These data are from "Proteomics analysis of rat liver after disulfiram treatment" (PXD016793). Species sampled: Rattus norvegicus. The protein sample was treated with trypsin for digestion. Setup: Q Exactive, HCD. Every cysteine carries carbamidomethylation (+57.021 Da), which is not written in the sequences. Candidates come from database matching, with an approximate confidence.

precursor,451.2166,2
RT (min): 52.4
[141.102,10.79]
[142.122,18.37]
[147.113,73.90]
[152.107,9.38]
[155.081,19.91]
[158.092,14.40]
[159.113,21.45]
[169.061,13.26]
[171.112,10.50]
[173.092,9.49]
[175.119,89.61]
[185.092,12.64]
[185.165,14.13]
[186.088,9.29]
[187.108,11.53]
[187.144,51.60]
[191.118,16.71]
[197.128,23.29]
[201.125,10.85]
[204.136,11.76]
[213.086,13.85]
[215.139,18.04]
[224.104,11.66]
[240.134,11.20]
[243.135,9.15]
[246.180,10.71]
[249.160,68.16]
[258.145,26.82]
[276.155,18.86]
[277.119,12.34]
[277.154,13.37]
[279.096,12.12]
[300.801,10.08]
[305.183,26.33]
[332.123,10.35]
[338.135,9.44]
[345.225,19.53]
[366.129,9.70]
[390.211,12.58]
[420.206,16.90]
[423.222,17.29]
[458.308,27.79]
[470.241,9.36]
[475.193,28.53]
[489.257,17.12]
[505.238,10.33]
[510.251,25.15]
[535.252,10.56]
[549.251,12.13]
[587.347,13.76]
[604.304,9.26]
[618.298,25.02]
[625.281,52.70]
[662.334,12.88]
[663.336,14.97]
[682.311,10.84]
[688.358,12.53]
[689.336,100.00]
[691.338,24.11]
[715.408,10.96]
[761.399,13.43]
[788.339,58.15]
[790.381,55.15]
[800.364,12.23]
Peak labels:
147.113,y1
276.155,y2
423.222,y3
510.251,y4
625.281,y5
788.339,y6
277.154,b2
258.145,y2-H2O
249.160,a2
366.129,int(YDS)
Match: IYDSFEK
Reliability: 0.90
Mods: none | Chemical formula: C42H60N8O14 | Calculated mass: 900.4229 Da | Precursor error: -4.7 ppm | Share of listed intensity explained: 26% | Protein match: RNA helicase (Rig1, A0A8I6GKW7) | Species: Rattus norvegicus | Measured neutral mass: 900.419 Da